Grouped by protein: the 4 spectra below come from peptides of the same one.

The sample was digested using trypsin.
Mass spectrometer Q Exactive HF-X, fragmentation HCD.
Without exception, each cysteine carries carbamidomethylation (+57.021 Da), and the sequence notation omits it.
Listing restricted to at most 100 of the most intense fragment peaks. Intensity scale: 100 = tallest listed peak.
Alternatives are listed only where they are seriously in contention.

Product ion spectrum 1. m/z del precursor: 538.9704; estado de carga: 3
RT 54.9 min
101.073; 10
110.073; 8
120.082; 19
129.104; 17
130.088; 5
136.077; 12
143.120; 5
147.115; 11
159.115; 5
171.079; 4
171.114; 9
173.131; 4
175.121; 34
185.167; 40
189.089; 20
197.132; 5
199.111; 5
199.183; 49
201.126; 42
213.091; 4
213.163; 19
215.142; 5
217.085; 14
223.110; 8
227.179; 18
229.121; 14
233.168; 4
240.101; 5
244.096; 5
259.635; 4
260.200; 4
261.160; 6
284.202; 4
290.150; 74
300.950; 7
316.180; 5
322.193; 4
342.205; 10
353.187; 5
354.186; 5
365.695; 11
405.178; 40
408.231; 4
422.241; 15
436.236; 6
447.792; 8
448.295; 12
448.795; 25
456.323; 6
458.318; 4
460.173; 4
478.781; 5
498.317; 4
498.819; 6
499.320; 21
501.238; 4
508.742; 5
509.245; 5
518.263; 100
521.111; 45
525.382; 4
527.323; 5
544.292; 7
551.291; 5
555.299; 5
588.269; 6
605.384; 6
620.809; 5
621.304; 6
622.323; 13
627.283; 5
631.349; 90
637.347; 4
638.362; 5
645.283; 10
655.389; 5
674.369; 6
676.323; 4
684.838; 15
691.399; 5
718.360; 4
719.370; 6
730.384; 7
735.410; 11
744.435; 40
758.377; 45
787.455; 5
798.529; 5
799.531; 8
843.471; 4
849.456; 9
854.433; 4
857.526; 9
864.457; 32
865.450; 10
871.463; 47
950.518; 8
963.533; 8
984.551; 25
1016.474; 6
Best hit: SEQDKGILLILDDR - confident
Ion assignments:
518.263 y4
631.349 y5
290.150 y2
199.183 int(IL-CO)
871.463 b8
758.377 b7
201.126 int(LD-CO)
744.435 y6
405.178 y3
175.121 y1
984.551 b9
189.089 a2
227.179 int(IL)
217.085 b2
229.121 int(LD)
342.205 int(ILD)
101.073 immonium Q
857.526 y7
171.114 int(GI)
730.384 a7
436.236 b8^2
588.269 b5
244.096 int(QD)
691.399 y12-NH3^2
316.180 y5^2
143.120 int(GI-CO)
627.283 b6-H2O
460.173 b4
259.635 y4^2
854.433 b8-NH3
501.238 y4-NH3
284.202 int(GIL)
843.471 a8

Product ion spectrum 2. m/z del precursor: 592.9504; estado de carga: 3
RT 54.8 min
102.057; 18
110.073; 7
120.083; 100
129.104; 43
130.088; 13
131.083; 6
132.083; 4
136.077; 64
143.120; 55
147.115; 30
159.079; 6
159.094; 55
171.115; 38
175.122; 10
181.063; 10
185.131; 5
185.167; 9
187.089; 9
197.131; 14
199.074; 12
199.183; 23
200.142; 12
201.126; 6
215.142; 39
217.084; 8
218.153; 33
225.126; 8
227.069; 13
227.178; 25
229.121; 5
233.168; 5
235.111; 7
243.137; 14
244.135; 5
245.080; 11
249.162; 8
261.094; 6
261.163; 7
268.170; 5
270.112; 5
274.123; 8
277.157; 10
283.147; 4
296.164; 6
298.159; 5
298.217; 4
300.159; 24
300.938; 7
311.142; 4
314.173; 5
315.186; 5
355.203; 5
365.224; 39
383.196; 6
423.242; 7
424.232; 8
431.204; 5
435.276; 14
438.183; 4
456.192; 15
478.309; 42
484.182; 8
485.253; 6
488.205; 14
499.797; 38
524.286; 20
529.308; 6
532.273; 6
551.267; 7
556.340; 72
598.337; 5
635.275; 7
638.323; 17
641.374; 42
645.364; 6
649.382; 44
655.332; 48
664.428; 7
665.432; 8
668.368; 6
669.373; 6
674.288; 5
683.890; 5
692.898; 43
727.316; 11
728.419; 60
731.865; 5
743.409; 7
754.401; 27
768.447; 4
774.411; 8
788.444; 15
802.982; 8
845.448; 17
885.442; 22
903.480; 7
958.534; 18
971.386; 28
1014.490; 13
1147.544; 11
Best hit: EDAWKDEDFYLFAK - confident
Ion assignments:
120.083 immonium F
136.077 immonium Y
159.094 immonium W
129.104 y1-H2O
641.374 y5
478.309 y4
365.224 y3
218.153 y2
147.115 y1
971.386 b8-H2O
102.057 a1
638.323 y10^2
788.444 y6
488.205 int(KDED)
130.088 y1-NH3
227.069 b2-H2O
200.142 y2-H2O
1147.544 y9
727.316 b6-H2O
245.080 b2
217.084 a2
903.480 y7
201.126 y2-NH3
Probably mixed in: GLEMVMTTFR, 2+, precursor 592.80. Ions: b2 171.115, y1 175.122, b3 300.159, y3 423.242, b4 431.204, y4 524.286, y5 655.332, y6 754.401, y7 885.442, y8 1014.490

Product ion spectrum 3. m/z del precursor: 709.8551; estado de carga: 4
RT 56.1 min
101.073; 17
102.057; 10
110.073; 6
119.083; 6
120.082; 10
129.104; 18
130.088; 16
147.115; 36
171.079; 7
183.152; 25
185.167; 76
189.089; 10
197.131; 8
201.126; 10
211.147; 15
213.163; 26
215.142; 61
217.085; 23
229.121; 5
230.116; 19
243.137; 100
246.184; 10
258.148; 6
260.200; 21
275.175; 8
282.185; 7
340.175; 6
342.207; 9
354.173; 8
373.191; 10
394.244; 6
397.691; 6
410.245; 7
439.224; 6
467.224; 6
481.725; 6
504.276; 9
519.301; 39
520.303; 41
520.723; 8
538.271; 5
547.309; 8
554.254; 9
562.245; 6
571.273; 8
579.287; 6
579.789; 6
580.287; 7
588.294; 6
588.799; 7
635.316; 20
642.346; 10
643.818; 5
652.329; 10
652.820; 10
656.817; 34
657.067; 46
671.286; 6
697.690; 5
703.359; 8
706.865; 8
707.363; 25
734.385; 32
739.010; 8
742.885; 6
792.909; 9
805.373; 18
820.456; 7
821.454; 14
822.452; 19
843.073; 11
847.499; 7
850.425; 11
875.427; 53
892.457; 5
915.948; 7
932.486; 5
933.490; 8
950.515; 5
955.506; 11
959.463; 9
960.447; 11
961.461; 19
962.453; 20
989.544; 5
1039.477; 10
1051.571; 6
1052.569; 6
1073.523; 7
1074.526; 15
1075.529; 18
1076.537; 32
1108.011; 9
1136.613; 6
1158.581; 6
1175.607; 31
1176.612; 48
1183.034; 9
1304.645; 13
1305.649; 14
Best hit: LVPLAQHCSMDTAEFFSDRLEELK - confident
Ion assignments:
185.167 a2
875.427 y22^3
657.067 y22^4+i
147.115 y1
656.817 y22^4
213.163 b2
260.200 y2
129.104 y1-H2O
805.373 y20^3
101.073 immonium Q
130.088 y1-NH3
850.425 y14^2
843.073 y21^3
1039.477 y17^2
642.346 y10^2
120.082 immonium F
102.057 immonium E
1108.011 y18^2
959.463 y16^2
792.909 y13^2
739.010 y18^3
547.309 int(PLAQH)
706.865 y11^2
282.185 int(PLA)
915.948 y15^2
410.245 int(PLAQ)
110.073 immonium H
394.244 y6^2
1136.613 y9
989.544 y8

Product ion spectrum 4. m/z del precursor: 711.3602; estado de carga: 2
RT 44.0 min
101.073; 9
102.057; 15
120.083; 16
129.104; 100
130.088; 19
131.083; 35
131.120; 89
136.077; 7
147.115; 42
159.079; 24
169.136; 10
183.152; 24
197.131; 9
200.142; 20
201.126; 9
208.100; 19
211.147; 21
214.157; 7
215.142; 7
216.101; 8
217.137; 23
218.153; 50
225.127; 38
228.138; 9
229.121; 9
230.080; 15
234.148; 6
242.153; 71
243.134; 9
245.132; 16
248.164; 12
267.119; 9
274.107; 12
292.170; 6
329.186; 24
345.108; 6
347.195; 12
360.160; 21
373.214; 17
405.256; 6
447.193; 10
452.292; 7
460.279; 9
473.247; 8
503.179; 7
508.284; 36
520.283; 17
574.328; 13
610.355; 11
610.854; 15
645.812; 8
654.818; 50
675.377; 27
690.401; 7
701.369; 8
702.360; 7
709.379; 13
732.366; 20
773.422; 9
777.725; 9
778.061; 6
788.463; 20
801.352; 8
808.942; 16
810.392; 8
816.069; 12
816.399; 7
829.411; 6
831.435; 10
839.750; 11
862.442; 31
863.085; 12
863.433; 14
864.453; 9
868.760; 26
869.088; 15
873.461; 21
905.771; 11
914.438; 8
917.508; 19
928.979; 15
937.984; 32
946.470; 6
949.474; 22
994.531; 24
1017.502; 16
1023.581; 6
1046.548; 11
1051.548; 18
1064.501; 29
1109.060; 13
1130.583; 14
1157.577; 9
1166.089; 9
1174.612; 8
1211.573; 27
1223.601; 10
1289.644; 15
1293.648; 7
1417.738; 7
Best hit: LPFDSPEQPYTK - confident
Ion assignments:
129.104 y1-H2O
654.818 y11^2
147.115 y1
508.284 y4
862.442 y7
1064.501 y9
1211.573 y10
183.152 a2
949.474 y8
360.160 int(PFD)
211.147 b2
130.088 y1-NH3
120.083 immonium F
102.057 immonium E
248.164 y2
447.193 int(PFDS)
101.073 immonium Q
473.247 b4
914.438 b8
645.812 y11-H2O^2
136.077 immonium Y
702.360 precursor-H2O^2
Probably mixed in: KYIADVPDFPEK, 2+, precursor 711.38. Ions: b2 292.170, y3 373.214, b3 405.256, y4 520.283, y6 732.366, y7 831.435, y8 946.470, y9 1017.502, y10 1130.583, y11 1293.648

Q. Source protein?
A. 3'-5' exonuclease DinG (dinG, A0AAW9K8G3, Carnobacterium maltaromaticum).

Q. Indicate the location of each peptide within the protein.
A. LVPLAQHCSMDTAEFFSDRLEELK (185-208), EDAWKDEDFYLFAK (417-430), LPFDSPEQPYTK (838-849), SEQDKGILLILDDR (885-898).

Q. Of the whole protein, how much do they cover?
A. 64 of 935 amino acid residues (7%).